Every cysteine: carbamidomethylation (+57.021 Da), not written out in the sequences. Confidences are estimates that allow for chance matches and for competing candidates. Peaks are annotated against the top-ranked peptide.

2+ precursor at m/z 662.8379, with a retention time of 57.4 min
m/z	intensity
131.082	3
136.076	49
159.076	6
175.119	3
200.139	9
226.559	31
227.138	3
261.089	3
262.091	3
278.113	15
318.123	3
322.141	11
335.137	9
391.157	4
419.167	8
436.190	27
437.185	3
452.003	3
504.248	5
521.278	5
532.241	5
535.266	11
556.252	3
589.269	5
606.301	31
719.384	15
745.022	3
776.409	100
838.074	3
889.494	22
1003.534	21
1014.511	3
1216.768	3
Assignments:
- y1 +R, 175.119
- y4 +VTC, 535.266
- y5 +A, 606.301
- y7 +GL, 776.409
- y9 +NI, 1003.534
- b2 +TG, 159.076
- b3 +Y, 322.141
- b4 +N, 436.190
- b7 +IGL, 719.384
- b9 +AV, 889.494
- y2-NH3, 318.123
- y3-NH3, 419.167
- b5-NH3, 532.241
- b6-NH3, 589.269
- a2, 131.082
- int(YN), 278.113
- int(GYN), 335.137
- immonium Y, 136.076
Likeliest peptide: TGYNIGLAVTCR
Est. probability: 0.99
PTMs: only the fixed ones
Chemical formula: C56H93N17O18S
Calculated monoisotopic mass: 1323.6605 Da
Mass error: +0.5 ppm
Bonds covered: 8 of 11
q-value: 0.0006
Neutral mass: 1323.661 Da

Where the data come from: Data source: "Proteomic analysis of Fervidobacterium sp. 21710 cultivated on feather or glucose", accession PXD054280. The sample: organism: Fervidobacterium sp; strain: DSM 21710; genome: CP126500. Protease used: trypsin. The instrument was Orbitrap Exploris 480.